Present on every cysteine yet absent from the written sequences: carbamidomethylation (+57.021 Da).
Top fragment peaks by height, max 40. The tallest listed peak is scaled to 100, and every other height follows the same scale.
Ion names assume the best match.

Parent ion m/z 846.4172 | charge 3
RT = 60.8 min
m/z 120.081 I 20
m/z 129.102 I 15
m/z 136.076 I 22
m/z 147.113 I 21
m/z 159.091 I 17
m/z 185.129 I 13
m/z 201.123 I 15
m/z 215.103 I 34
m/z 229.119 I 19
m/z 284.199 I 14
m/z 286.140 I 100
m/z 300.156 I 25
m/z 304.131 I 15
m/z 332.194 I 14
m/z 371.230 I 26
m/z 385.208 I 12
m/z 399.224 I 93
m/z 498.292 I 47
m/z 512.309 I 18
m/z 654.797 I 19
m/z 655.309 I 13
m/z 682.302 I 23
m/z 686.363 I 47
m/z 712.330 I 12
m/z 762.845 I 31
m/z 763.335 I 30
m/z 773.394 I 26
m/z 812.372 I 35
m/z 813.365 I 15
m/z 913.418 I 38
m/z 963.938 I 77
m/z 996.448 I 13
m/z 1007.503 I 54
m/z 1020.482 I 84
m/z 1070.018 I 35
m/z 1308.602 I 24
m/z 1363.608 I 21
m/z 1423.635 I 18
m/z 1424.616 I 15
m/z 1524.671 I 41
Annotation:
147.113,y1
332.194,y3
686.363,y6
773.394,y7
1007.503,y9
1308.602,y12
654.797,y12^2
1423.635,y13
1524.671,y14
762.845,y14^2
812.372,y15^2
913.418,y17^2
963.938,y18^2
1020.482,y19^2
1070.018,y20^2
215.103,b2
286.140,b3
399.224,b4
498.292,b5
129.102,y1-H2O
201.123,y2-NH3
371.230,a4
185.129,internal-AL
284.199,internal-ALV
300.156,internal-DAL
304.131,internal-TMA
159.091,W immonium
Shortlist:
- VDALVITMAVTDGDEPHSPAWNAK: 99%
Modified residues: none
Mass error: +1.2 ppm
Matched intensity: 81%
Residues whose order the peaks leave open: V1-D2, M8-A9, G13-E15, P16-H17, P19-W21, N22-A23

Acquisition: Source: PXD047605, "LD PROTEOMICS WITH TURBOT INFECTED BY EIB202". The sample was prepared from Scophthalmus maximus. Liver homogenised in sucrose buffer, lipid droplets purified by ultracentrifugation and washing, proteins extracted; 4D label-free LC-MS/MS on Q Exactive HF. Sample conditions: material: liver lipid droplets; time: 48 hours post-injection; treatment: PBS injection (control). Digestion enzyme: trypsin. Tandem mass spectra were obtained on Q Exactive HF by means of HCD fragmentation.